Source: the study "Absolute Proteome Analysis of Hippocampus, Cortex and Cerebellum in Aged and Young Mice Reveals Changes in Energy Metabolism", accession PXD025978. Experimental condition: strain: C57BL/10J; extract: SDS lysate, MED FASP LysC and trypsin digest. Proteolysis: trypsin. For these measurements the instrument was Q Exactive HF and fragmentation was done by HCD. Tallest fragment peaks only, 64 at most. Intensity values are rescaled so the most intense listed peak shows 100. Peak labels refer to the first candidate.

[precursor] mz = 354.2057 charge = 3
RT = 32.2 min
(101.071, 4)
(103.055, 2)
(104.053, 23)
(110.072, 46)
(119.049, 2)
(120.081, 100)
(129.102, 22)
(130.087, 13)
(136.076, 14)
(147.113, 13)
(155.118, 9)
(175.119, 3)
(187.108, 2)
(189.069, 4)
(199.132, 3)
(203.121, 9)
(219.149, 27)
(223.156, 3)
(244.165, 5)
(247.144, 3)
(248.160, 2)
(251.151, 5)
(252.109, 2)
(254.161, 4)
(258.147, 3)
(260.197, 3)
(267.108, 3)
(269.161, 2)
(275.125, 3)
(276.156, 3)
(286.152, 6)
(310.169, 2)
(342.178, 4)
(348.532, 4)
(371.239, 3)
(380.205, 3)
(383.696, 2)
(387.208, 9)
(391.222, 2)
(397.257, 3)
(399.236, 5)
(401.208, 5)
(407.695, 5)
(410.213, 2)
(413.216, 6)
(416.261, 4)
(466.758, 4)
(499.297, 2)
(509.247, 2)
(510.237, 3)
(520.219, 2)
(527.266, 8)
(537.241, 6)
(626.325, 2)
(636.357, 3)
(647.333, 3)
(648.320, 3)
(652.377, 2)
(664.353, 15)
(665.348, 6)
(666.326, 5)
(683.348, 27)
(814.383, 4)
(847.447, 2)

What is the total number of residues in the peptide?
Length: 8 residues.

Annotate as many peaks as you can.
147.11 y1 +K | 260.20 y2 +L | 397.26 y3 +H | 199.13 y3 2+ | 286.15 b2 +RE | 399.24 b3 +I | 664.35 b5 +QH | 401.21 b6 2+ +H | 129.10 y1-H2O | 130.09 y1-NH3 | 647.33 b5-NH3 | 371.24 a3 | 636.36 a5 | 348.53 prec-NH3 3+ | 101.07 imm(Q) | 110.07 imm(H)

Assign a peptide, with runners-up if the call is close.
REIQHHLK (probable, 95%)

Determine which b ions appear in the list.
b2, b3, b5 and b6.